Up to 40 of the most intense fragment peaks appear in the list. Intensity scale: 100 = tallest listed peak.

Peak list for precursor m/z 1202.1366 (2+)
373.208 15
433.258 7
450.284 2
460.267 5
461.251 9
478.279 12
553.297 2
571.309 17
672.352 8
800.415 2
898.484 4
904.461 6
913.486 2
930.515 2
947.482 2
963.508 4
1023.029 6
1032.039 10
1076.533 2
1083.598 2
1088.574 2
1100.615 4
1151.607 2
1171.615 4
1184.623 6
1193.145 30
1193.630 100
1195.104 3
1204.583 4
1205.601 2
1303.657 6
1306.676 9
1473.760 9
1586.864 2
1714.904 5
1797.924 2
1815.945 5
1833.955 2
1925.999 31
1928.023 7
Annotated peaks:
  373.21 y3
  571.31 y5
  672.35 y6
  947.48 y8
  1076.53 y9
  1204.58 y10
  1303.66 y11
  1473.76 y13
  1586.86 y14
  1714.90 y15
  1926.00 y17
  963.51 y17^2
  1032.04 y18^2
  1088.57 y19^2
  478.28 b4
  930.52 b8
  1100.62 b10
  553.30 y5-H2O
  1023.03 y18-H2O^2
  460.27 b4-H2O
  461.25 b4-NH3
  800.42 b7-NH3
  913.49 b8-NH3
  1083.60 b10-NH3
  1815.95 b16-NH3
  450.28 a4
  1193.15 prec-H2O^2
  1193.63 prec-NH3^2
ID: QVIHPNQIAVVQEQFTPTPEK
ID confidence: 99%
Runners-up: nothing close
Modified residues: none
Formula: C108H171N29O33
Error: -0.3 ppm
Cleavages seen: 13 of 20
Neutral mass: 2402.259 Da
Order taken from the database: Q1-V2, P5-N6, A9-V10, Q14-F15, P17-T18, P19-K21

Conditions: The sample is from Mus musculus. Recorded for this sample: material: primary hepatocytes; genotype: liver-specific Cluh knockout. The proteins underwent trypsin digestion. Fragmentation: HCD; instrument: Q Exactive.